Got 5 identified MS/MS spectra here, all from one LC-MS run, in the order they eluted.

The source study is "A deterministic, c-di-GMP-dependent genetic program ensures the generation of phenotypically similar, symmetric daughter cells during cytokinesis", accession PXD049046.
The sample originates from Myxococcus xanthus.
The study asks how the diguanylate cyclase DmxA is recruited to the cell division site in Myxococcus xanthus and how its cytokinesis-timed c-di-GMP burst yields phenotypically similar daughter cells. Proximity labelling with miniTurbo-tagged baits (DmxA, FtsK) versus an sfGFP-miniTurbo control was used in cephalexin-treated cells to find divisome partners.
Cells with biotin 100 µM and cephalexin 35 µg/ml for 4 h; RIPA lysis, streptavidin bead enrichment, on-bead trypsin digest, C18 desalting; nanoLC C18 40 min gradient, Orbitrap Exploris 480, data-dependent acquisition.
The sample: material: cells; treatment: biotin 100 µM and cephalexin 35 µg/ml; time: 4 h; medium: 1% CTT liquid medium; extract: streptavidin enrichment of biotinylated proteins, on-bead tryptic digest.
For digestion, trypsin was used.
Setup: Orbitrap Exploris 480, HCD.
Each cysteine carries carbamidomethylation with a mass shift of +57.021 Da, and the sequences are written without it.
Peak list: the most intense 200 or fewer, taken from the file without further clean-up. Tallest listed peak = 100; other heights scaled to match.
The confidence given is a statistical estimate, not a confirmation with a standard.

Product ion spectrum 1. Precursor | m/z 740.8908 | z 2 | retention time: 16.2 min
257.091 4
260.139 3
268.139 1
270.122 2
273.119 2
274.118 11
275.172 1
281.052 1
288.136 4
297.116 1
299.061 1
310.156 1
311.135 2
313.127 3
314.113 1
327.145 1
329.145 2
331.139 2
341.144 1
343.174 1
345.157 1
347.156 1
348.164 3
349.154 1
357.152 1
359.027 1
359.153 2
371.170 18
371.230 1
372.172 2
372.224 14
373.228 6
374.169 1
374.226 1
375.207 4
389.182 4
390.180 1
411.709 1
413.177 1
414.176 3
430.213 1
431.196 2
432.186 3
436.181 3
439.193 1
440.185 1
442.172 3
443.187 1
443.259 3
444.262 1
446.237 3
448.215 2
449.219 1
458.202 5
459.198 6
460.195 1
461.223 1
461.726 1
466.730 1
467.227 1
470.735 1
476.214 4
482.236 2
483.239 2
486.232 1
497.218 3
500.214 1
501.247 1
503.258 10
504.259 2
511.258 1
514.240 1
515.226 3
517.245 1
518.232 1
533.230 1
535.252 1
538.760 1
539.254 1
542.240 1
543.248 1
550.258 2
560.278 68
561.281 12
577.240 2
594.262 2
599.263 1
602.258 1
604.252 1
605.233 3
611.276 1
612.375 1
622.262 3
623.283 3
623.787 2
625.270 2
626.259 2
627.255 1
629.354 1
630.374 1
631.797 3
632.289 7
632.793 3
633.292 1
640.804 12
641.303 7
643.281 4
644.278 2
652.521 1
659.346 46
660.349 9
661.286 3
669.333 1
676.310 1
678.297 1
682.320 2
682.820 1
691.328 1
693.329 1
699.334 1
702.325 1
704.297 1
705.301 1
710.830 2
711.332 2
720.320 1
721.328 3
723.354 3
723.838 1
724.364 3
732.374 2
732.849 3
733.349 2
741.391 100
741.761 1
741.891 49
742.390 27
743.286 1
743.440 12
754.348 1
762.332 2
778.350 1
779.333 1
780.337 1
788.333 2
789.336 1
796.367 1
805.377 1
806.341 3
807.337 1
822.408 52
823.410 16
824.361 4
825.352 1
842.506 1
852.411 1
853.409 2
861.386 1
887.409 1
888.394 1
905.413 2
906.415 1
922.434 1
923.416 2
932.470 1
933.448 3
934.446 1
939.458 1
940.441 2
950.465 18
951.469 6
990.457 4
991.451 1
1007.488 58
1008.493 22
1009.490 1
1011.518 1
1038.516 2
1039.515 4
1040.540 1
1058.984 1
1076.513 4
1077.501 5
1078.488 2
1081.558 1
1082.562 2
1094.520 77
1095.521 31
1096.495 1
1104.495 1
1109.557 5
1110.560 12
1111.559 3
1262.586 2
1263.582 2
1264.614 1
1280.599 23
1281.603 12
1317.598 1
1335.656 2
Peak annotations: [(275.172, "y3"), (372.224, "y4"), (443.259, "y5"), (629.354, "y7"), (268.139, "b2"), (482.236, "b4"), (611.276, "b5"), (682.320, "b6"), (852.411, "b8"), (939.458, "b9"), (1038.516, "b10"), (1109.557, "b11"), (922.434, "b9-NH3"), (461.223, "b9-H2O 2+"), (511.258, "b10-NH3 2+"), (1081.558, "a11"), (732.374, "precursor-NH3 2+"), (373.228, "y4 isotope"), (444.262, "y5 isotope")]
Proposed peptide: (-17.03)-QRVDEAAVSVAPGAK [90%]
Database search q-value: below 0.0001 | Order not fixed by the main ion series: Q1-R2, V3-D4, A7-V8, G13-K15

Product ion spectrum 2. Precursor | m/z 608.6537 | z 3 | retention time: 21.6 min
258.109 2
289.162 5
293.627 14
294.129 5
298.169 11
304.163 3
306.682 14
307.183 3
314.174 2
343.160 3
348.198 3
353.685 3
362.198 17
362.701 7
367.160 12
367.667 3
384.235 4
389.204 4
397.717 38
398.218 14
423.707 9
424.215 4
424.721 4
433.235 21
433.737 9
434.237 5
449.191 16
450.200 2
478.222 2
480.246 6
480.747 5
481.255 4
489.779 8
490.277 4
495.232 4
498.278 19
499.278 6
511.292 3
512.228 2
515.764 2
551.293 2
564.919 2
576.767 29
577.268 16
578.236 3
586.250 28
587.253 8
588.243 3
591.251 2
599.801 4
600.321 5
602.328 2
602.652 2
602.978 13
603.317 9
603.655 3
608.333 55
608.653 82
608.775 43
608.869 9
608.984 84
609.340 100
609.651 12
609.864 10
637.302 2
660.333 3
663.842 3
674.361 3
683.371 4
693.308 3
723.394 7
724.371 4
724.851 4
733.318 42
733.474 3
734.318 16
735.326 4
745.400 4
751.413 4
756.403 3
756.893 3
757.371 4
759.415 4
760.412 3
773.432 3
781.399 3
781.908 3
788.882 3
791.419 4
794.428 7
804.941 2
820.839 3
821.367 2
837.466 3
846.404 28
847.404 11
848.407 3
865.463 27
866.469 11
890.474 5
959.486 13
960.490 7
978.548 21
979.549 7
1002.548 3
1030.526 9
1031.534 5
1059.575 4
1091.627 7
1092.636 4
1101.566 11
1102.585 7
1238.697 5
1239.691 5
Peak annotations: [(289.162, "y3"), (449.191, "y4"), (586.250, "y5"), (293.627, "y5 2+"), (733.318, "y6"), (367.160, "y6 2+"), (846.404, "y7"), (423.707, "y7 2+"), (959.486, "y8"), (480.246, "y8 2+"), (1030.526, "y9"), (515.764, "y9 2+"), (1101.566, "y10"), (663.842, "y12 2+"), (384.235, "b3"), (498.278, "b4"), (298.169, "b5 2+"), (723.394, "b6"), (362.198, "b6 2+"), (794.428, "b7"), (397.717, "b7 2+"), (865.463, "b8"), (433.235, "b8 2+"), (978.548, "b9"), (489.779, "b9 2+"), (1091.627, "b10"), (1238.697, "b11"), (353.685, "b6-NH3 2+"), (389.204, "b7-NH3 2+"), (424.721, "b8-NH3 2+"), (837.466, "a8"), (602.652, "precursor-H2O 3+"), (602.978, "precursor-NH3 3+"), (608.653, "precursor 3+"), (398.218, "internal LFH"), (294.129, "y5 2+ isotope"), (362.701, "b6 2+ isotope"), (433.737, "b8 2+ isotope"), (434.237, "b8 2+ 2nd isotope"), (480.747, "y8 2+ isotope"), (490.277, "b9 2+ isotope"), (499.278, "b4 isotope"), (587.253, "y5 isotope"), (603.317, "precursor-NH3 3+ isotope"), (603.655, "precursor-NH3 3+ 2nd isotope"), (608.984, "precursor 3+ isotope"), (734.318, "y6 isotope"), (735.326, "y6 2nd isotope"), (847.404, "y7 isotope"), (848.407, "y7 2nd isotope"), (866.469, "b8 isotope"), (960.490, "y8 isotope"), (979.549, "b9 isotope"), (1031.534, "y9 isotope"), (1092.636, "b10 isotope"), (1239.691, "b11 isotope")]
Proposed peptide: RVQNPQAALLFHCGGR [99%]
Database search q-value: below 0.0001 | Order not fixed by the main ion series: R1-Q3, G14-R16

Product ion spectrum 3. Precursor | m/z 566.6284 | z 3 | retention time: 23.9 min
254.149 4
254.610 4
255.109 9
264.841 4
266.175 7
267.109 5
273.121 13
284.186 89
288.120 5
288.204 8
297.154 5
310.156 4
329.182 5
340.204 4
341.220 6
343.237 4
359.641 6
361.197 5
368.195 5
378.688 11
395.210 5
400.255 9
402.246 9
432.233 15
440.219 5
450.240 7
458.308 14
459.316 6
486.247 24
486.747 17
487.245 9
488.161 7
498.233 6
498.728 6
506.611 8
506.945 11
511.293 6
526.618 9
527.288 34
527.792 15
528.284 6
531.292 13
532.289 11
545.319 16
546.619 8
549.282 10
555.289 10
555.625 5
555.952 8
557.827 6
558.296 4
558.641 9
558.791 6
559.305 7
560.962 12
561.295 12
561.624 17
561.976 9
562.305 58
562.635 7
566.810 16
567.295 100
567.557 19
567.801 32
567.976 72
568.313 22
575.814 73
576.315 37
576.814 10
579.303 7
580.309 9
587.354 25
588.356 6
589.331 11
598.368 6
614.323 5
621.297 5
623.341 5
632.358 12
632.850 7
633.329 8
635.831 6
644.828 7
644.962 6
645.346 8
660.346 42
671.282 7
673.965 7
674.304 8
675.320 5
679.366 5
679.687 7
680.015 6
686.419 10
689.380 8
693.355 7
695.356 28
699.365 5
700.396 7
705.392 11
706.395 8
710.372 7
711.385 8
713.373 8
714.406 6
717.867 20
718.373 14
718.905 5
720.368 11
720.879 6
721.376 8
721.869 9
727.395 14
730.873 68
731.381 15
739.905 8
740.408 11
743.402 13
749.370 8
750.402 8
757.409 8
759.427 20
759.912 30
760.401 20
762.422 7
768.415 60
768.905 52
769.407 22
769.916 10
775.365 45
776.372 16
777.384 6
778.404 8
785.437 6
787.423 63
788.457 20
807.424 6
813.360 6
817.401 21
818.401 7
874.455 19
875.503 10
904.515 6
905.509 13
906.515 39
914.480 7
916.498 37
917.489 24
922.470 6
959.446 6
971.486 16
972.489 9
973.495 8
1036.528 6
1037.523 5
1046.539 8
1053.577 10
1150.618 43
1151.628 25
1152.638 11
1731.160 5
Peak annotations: [(343.237, "y3"), (400.255, "y4"), (531.292, "y5"), (660.346, "y6"), (775.365, "y7"), (971.486, "y9"), (486.247, "y9 2+"), (341.220, "b3"), (727.395, "b7"), (621.297, "y12-NH3 2+"), (710.372, "b7-NH3"), (807.424, "b8-NH3"), (905.509, "b9-H2O"), (560.962, "precursor-NH3 3+"), (486.747, "y9 2+ isotope"), (487.245, "y9 2+ 2nd isotope"), (561.295, "precursor-NH3 3+ isotope"), (561.624, "precursor-NH3 3+ 2nd isotope"), (776.372, "y7 isotope"), (972.489, "y9 isotope"), (973.495, "y9 2nd isotope")]
Proposed peptide: ILNVTGEPVDEMGPVK [90%]
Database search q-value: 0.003 | Organism: Myxococcus xanthus | Order not fixed by the main ion series: I1-N3, V4-E7, P8-V9, P14-K16
Looks chimeric with: YGTNLPHETVEAVLR, charge 3, m/z 566.97; its peaks: y2 288.204, y4 458.308, y5 587.354, y6 686.419, y10 1150.618

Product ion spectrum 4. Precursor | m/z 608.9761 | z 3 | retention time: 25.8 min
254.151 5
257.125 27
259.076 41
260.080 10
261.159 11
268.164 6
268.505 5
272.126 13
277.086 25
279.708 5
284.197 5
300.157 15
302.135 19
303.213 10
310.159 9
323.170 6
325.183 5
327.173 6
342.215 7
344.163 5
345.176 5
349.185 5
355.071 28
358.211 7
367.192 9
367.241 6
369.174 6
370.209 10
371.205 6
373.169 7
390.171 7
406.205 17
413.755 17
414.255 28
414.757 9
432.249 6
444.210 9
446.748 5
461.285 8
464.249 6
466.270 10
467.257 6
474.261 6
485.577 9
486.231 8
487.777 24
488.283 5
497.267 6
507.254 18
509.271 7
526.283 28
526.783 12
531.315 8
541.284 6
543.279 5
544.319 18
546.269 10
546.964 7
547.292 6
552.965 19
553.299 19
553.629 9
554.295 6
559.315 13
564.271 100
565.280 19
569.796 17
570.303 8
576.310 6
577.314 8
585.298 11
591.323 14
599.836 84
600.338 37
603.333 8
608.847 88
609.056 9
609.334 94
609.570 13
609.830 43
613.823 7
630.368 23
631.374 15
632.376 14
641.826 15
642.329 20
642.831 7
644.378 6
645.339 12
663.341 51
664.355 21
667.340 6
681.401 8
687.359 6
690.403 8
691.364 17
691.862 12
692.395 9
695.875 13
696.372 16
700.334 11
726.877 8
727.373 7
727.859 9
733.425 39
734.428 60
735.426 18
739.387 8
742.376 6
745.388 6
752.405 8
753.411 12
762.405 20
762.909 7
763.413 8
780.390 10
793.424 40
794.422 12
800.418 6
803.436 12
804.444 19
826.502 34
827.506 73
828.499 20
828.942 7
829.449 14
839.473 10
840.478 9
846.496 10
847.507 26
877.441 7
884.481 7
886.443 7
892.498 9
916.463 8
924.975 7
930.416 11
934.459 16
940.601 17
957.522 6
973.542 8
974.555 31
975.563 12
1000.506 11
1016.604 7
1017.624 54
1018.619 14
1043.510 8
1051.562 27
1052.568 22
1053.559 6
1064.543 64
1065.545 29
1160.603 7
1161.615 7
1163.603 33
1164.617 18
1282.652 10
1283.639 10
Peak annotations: [(303.213, "y2"), (692.395, "y5"), (839.473, "y6"), (1051.562, "y8"), (526.283, "y8 2+"), (569.796, "y9 2+"), (1282.652, "y11"), (641.826, "y11 2+"), (691.364, "y12 2+"), (726.877, "y13 2+"), (762.405, "y14 2+"), (302.135, "b3"), (373.169, "b4"), (444.210, "b5"), (543.279, "b6"), (345.176, "a4"), (526.783, "y8 2+ isotope"), (570.303, "y9 2+ isotope"), (642.329, "y11 2+ isotope"), (642.831, "y11 2+ 2nd isotope"), (691.862, "y12 2+ isotope"), (727.373, "y13 2+ isotope"), (762.909, "y14 2+ isotope"), (763.413, "y14 2+ 2nd isotope"), (840.478, "y6 isotope"), (1052.568, "y8 isotope")]
Proposed peptide: SDVAAVGSSPDFEFLKR [90%]
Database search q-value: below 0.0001 | Organism: Myxococcus xanthus | Order not fixed by the main ion series: S1-V3, G7-S8, P10-D11, E13-L15, K16-R17

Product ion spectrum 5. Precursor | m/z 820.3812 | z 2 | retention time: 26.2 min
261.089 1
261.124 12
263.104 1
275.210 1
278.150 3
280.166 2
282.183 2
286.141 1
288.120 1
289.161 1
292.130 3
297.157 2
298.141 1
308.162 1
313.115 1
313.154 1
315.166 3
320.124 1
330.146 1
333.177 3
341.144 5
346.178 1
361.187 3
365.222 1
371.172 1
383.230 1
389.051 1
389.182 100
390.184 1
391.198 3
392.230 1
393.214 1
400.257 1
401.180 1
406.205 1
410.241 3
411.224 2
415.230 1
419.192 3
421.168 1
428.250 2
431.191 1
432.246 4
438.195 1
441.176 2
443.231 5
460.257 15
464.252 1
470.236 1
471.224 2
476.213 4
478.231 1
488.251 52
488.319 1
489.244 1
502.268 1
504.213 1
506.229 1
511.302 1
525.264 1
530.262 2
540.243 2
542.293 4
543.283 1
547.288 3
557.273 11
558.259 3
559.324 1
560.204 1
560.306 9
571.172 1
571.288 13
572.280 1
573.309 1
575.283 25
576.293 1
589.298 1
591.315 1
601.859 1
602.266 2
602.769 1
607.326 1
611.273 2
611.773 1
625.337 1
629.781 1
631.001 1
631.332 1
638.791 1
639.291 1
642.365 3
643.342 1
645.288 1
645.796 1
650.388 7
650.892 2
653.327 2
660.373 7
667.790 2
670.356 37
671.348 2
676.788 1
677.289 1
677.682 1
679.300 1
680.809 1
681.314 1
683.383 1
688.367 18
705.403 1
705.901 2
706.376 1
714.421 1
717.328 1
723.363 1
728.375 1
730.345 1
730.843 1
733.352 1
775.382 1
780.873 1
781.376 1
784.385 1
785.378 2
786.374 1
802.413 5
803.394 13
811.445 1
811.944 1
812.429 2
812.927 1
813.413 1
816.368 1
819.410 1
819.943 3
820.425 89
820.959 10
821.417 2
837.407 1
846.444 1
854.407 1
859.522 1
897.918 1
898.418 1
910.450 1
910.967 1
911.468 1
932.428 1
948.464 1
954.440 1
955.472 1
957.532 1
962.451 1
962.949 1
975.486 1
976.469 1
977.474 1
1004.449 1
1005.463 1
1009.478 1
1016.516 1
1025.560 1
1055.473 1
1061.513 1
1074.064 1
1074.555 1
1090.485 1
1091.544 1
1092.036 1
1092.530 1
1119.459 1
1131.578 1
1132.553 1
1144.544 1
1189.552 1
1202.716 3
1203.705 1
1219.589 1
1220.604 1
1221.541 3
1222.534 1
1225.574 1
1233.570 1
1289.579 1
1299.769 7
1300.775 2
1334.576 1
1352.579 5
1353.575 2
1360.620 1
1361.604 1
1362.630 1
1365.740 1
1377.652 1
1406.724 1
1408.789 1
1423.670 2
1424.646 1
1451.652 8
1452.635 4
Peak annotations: [(948.464, "y8"), (1061.513, "y9"), (1219.589, "y11"), (1377.652, "y13"), (263.104, "b2"), (320.124, "b3"), (421.168, "b4"), (977.474, "b9"), (489.244, "b9 2+"), (1221.541, "b11"), (611.273, "b11 2+"), (1352.579, "b12"), (676.788, "b12 2+"), (1451.652, "b13"), (645.288, "y6-H2O"), (1360.620, "y13-NH3"), (602.266, "b11-H2O 2+"), (1334.576, "b12-H2O"), (667.790, "b12-H2O 2+"), (717.328, "b13-H2O 2+"), (292.130, "a3"), (602.769, "b11-H2O 2+ isotope"), (611.773, "b11 2+ isotope"), (677.289, "b12 2+ isotope"), (1222.534, "b11 isotope"), (1353.575, "b12 isotope")]
Proposed peptide: DFGTGTLEREDMVIG [90%]
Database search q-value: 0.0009 | Organism: Myxococcus xanthus | Order not fixed by the main ion series: D1-F2, G5-T6, E8-R9, E10-D11, I14-G15